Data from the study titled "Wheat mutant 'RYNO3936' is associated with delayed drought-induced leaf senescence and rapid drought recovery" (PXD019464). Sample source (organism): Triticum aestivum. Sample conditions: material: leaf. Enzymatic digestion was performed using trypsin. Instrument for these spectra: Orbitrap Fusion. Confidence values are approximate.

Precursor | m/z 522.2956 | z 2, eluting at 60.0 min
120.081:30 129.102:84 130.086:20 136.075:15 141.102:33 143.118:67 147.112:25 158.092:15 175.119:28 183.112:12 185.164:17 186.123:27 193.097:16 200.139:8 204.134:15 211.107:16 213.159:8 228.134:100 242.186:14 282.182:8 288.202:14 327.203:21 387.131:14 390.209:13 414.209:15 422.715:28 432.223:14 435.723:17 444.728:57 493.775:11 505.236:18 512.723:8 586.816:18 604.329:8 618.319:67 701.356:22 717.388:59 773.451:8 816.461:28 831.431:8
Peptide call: LNVVIDNTR, firm
Modifications: none | Chemical formula: C44H78N14O15 | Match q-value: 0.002 | Neutral mass: 1042.577 Da
Marked peaks: 158.092 y(1)-17 | 175.119 y(1) | 200.139 a(2) | 211.107 b(2)-17 | 228.134 b(2) | 327.203 b(3) | 390.209 y(3) | 505.236 y(4) | 618.319 y(5) | 717.388 y(6) | 816.461 y(7)